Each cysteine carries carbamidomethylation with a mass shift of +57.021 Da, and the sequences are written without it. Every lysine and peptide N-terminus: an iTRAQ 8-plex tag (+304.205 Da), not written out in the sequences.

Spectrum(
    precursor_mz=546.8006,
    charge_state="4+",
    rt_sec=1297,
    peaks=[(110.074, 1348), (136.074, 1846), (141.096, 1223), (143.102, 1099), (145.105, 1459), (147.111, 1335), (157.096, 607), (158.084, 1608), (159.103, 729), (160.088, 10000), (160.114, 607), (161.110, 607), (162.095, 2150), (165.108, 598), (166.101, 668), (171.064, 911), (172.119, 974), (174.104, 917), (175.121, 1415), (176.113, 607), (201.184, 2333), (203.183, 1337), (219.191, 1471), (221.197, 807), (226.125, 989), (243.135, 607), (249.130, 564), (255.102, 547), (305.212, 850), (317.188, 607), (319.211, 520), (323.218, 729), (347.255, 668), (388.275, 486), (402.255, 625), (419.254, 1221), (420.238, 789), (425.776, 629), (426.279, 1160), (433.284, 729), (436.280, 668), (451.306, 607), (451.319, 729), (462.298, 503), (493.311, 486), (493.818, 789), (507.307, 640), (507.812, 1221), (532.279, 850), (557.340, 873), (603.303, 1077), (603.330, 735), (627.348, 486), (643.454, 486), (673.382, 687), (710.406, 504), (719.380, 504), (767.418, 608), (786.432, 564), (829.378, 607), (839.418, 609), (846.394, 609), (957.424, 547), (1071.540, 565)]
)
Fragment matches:
- y1 +R, 175.121
- y4 +LED, 532.279
- y5 +A, 603.303
- y7 +QD, 846.394
- b1 +N, 419.254
- b2(2+) +K, 426.279
- b3(2+) +Y, 507.812
- b4(2+) +V, 557.340
- y7-NH3, 829.378
- y8-NH3, 957.424
- immonium Y, 136.074
- intact tag, 305.212
Plausible peptides:
1. NKYVPQQDALEDR (very high)
Molecular formula: C81[13C]14H154N26[15N]2O30
Calculated monoisotopic mass: 2183.1796 Da
Explained intensity: 19%
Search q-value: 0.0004
From protein: FERM, ARHGEF and pleckstrin domain-containing protein 1 (Farp1, F8VPU2)
Taxon: Mus musculus
Residues the ladder does not order: P5-Q6, Q7-D8, L10-D12

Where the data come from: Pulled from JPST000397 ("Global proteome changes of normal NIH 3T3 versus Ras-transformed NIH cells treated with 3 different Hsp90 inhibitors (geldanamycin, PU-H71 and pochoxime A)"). The material is from Mus musculus. Conditions of this sample: material: cultured fibroblast cells; time: 24 h treatment; medium: DMEM with 10% fetal bovine serum; mixed in run: normal NIH-3T3 and Ras-transformed NIH-3T3 cells treated with vehicle (DMSO), geldanamycin, PU-H71 or pochoxime A. Enzyme used for proteolysis: trypsin. Note that the instrument was TripleTOF 5600.